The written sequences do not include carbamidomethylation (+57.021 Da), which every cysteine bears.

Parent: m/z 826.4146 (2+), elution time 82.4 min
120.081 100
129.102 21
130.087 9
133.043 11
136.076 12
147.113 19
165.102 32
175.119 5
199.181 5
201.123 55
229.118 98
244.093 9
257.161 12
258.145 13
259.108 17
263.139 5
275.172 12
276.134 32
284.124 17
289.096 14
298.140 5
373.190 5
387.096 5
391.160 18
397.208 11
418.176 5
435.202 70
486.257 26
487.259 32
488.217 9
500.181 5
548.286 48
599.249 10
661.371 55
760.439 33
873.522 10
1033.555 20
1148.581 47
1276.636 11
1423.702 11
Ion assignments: y1 at 147.11; y2 at 275.17; y3 at 435.20; y4 at 548.29; y5 at 661.37; y6 at 760.44; y7 at 873.52; y8 at 1033.56; y9 at 1148.58; y10 at 1276.64; y11 at 1423.70; b2 at 229.12; y1-H2O at 129.10; y1-NH3 at 130.09; y2-H2O at 257.16; y2-NH3 at 258.15; y3-NH3 at 418.18; a2 at 201.12; int. QD at 244.09; int. FQ at 276.13; int. CQ at 289.10; int. CLV at 373.19; int. FQD at 391.16; int. DCLV at 488.22; F immonium at 120.08; C(cam) immonium at 133.04
Hits: {"VEFQDCLVLLCQK": "99%"}
Formula: C72H118N18O22S2; Calculated mass: 1650.8110 Da; Error: +2.2 ppm; Matched intensity: 80%; Bond coverage: 11 of 12; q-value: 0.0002; Neutral mass: 1650.815 Da; Order not fixed by the main ion series: V1-E2

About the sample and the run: Proteins were subjected to digestion with trypsin. The mass spectrometer used for acquisition was Q Exactive.